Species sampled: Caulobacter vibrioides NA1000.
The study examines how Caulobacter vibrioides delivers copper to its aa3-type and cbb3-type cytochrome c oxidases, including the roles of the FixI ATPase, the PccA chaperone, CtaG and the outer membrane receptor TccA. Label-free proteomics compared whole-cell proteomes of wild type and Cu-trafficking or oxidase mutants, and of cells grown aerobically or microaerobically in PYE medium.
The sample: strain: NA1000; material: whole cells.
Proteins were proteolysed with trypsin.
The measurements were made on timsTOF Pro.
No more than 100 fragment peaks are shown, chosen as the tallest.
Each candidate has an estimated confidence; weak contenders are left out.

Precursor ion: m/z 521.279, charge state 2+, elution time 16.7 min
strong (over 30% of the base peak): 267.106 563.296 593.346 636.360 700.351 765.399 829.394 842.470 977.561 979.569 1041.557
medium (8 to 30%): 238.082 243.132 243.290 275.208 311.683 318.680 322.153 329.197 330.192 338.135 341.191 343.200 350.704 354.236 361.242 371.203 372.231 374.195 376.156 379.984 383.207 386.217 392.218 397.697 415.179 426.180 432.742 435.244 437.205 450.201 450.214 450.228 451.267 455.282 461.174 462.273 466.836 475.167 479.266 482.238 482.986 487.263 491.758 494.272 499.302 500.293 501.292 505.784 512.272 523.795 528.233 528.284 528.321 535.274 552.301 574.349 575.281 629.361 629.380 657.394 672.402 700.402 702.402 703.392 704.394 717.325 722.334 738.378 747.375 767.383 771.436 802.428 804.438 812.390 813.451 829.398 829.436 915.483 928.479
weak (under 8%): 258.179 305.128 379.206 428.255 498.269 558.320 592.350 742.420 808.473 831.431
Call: LVEHLQM[+15.9949]R
Certainty: 0.90
Other candidates: none
PTMs: oxidation on M7 | Share of listed intensity explained: 33%
Peak identities:
322.153,y_2
450.214,y_3
563.296,y_4
700.351,y_5
829.398,y_6
928.479,y_7
479.266,b_4
592.350,b_5
305.128,y_2-NH3
386.217,y_3-CH4SO
499.302,y_4-CH4SO
636.360,y_5-CH4SO
765.399,y_6-CH4SO
702.402,b_6-H2O
451.267,a_4
512.272,p-H2O++
1041.557,p